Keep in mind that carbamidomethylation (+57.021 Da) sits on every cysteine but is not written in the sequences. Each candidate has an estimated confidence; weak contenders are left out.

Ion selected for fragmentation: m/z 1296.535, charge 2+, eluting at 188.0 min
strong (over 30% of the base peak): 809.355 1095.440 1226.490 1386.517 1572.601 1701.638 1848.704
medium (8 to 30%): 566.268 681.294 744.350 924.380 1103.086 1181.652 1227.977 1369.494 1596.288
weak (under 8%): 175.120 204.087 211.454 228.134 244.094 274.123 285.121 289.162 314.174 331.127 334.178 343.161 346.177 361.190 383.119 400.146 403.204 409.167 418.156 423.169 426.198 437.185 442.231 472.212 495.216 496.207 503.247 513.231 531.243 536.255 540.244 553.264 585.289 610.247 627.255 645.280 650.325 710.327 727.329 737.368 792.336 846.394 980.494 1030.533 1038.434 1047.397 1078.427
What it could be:
- SSQDLNVFEWCMGNDQDYNNR (secure)
Chemical formula: C107H154N32O40S2 | Calculated mass: 2591.0442 Da | Matched intensity: 83% | Bond coverage: 17 of 20 | Stretches of unproven order: S1-D4
What each peak is: 175.120 = y1+ | 228.134 = internal LN | 244.094 = internal QD | 285.121 = b3-H2O+ | 289.162 = y2+ | 331.127 = internal SQD | 343.161 = internal DLN | 361.190 = internal NVF | 400.146 = b4-H2O+ | 403.204 = y3+ | 418.156 = b4+ | 442.231 = internal DLNV | 503.247 = a5+ | 513.231 = b5-H2O+ | 531.243 = b5+ | 566.268 = y4+ | 645.280 = b6+ | 681.294 = y5+ | 727.329 = b7-NH3+ | 744.350 = b7+ | 792.336 = y6-NH3+ | 809.355 = y6+ | 924.380 = y7+ | 1038.434 = y8+ | 1078.427 = y9-NH3+ | 1095.440 = y9+ | 1226.490 = y10+ | 1369.494 = y11-NH3+ | 1386.517 = y11+ | 1572.601 = y12+ | 1701.638 = y13+ | 1848.704 = y14+

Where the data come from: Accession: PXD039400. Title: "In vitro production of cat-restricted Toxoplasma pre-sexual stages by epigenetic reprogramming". The study's record names Homo sapiens and Toxoplasma gondii RH. Experimental condition: strain: RH AP2XII-1 mAID / AP2XI-2 mAID; material: infected human foreskin fibroblast cells; genotype: AP2XII-1 and AP2XI-2 conditional double knockdown (auxin-inducible degron); treatment: indole-3-acetic acid (AP2 depletion); time: 48 h; medium: DMEM with 10% fetal bovine serum. Cleavage enzyme: trypsin. For these measurements the instrument was Q Exactive HF.